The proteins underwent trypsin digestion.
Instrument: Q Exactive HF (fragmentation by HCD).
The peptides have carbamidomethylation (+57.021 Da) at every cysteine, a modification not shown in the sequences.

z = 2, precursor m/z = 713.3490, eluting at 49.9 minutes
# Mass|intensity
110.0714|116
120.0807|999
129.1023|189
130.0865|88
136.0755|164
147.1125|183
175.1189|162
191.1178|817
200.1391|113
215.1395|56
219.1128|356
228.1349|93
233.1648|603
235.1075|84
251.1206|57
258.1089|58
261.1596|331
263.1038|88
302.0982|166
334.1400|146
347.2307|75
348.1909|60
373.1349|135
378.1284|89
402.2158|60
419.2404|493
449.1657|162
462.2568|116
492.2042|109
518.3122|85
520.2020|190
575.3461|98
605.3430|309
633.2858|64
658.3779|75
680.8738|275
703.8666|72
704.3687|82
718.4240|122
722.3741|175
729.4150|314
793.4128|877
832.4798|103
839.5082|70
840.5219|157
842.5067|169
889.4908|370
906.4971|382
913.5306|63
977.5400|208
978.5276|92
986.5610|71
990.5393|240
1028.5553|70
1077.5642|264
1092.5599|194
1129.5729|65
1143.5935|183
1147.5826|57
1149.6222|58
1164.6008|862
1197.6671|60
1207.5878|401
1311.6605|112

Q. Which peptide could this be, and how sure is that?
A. {"AFDDAIAM(ox)LDTVK": "high"}

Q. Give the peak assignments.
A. [(120.0807, "imm(F)"), (129.1023, "y1-H2O"), (130.0865, "y1-NH3"), (147.1125, "y1"), (191.1178, "a2"), (219.1128, "b2"), (235.1075, "internal-FD-CO"), (263.1038, "internal-FD"), (302.0982, "internal-DDA"), (334.1400, "b3"), (347.2307, "y3"), (378.1284, "internal-FDD"), (449.1657, "b4"), (462.2568, "y4"), (520.2020, "b5"), (575.3461, "y5"), (633.2858, "b6"), (658.3779, "y6-CH4SO"), (704.3687, "y6-H2O"), (722.3741, "y6"), (729.4150, "y7-CH4SO"), (793.4128, "y7"), (906.4971, "y8"), (913.5306, "y9-CH4SO"), (977.5400, "y9"), (1092.5599, "y10"), (1143.5935, "y11-CH4SO"), (1207.5878, "y11")]
Likely co-fragmented peptide: IFSSTGNLSVPFR [z=2] - y1 175.1189, b2 261.1596, b3 348.1909, y3 419.2404, y4 518.3122, y5 605.3430, y6 718.4240, y8 889.4908, y9 990.5393, y10 1077.5642, y11 1164.6008